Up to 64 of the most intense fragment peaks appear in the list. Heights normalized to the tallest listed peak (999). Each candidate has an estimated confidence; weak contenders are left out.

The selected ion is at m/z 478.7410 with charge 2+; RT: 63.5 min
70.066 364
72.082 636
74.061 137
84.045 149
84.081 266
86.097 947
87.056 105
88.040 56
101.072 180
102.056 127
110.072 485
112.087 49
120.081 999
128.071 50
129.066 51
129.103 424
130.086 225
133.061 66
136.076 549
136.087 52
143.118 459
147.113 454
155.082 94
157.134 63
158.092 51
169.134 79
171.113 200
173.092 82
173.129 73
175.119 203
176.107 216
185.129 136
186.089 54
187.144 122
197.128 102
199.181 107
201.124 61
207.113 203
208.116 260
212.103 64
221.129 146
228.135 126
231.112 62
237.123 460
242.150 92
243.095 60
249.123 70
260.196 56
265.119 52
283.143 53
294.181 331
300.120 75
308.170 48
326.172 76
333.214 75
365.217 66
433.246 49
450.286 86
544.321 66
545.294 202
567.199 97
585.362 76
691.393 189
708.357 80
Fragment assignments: 147.113 y1 +K, 333.214 y3 +SV, 545.294 y5 +PD, 708.357 y6 +Y, 249.123 b2 +FT, 129.103 y1-H2O, 130.086 y1-NH3, 231.112 b2-H2O, 221.129 a2, 300.120 internal-PDS, 70.066 imm. P, 72.082 imm. V, 74.061 imm. T, 84.081 imm. K-NH3, 88.040 imm. D, 120.081 imm. F, 136.076 imm. Y
ID: FTYPDSVK 95%
Mods: none
Chemical formula: C45H65N9O14
Theoretical neutral mass: 955.4651 Da
Error: +2.5 ppm
Intensity explained: 41%
Bond coverage: 4 of 7
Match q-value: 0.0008
Protein match: Aurora/IPL1-related protein kinase 2 (air-2, O01427)
Position in protein: 243-250
Precursor neutral mass: 955.467 Da
Residues the ladder does not order: F1-T2, P4-D5, S6-V7

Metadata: Organisms in this study: Caenorhabditis elegans and Homo sapiens. The sample was digested using trypsin. Fragment spectra were generated by HCD and measured on Q Exactive HF.